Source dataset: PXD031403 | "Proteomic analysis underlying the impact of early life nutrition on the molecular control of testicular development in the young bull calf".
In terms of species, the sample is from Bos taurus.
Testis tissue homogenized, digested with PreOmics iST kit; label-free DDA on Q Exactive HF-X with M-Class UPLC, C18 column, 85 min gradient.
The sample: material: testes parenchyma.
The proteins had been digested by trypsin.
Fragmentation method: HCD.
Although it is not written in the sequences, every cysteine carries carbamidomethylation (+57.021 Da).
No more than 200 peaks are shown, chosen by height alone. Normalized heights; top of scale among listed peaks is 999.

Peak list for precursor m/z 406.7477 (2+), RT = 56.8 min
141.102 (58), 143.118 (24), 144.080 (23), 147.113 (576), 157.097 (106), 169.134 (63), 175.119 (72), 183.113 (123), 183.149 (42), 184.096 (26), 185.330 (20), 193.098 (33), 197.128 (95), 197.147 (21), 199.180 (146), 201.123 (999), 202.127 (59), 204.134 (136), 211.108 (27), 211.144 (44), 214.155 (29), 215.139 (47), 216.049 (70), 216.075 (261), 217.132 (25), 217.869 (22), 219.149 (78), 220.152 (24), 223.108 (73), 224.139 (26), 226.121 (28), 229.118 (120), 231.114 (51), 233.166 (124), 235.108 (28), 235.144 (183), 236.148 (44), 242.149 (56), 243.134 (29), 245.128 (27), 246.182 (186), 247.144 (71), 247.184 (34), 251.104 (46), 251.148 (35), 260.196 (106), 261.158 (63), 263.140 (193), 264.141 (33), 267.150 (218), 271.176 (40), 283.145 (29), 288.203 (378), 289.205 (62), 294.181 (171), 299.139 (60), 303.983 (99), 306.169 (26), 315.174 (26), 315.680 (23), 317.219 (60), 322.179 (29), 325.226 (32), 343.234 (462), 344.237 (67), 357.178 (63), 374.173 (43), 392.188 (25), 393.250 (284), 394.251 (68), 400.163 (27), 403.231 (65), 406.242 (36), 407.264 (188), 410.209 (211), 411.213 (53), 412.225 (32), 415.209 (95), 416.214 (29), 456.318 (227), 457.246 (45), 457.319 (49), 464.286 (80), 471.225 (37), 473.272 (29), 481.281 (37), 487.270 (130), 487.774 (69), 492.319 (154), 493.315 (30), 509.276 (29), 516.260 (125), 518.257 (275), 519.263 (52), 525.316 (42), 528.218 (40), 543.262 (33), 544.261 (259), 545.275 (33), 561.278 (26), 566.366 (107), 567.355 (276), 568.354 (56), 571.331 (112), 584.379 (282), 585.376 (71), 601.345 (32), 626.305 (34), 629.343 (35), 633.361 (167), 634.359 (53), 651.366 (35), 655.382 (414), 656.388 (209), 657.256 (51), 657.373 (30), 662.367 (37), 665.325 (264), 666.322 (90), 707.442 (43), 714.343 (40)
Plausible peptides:
- DLQLPVK 95%
Modified residues: none; Elemental formula: C37H65N9O11; Error: +0.6 ppm; Bonds covered: 5 of 6; Source protein: Mitochondrial amidoxime reducing component 1 (MTARC1, G5E6I5); Location: 132-138; Observed mass: 811.481 Da; Order not fixed by the main ion series: D1-L2
Identified fragments: 147.113 is y1 | 201.123 is a2 | 202.127 is a2 13C | 211.108 is b2-H2O | 229.118 is b2 | 246.182 is y2 | 247.184 is y2 13C | 325.226 is y3-H2O | 343.234 is y3 | 344.237 is y3 13C | 357.178 is b3 | 456.318 is y4 | 457.319 is y4 13C | 567.355 is y5-NH3 | 568.354 is y5-NH3 13C | 584.379 is y5 | 585.376 is y5 13C
Likely also present: DFHQEVFLGK, charge 3, m/z 407.21; its peaks: 204.134 is y2 | 317.219 is y3 | 400.163 is b3 | 464.286 is y4 | 528.218 is b4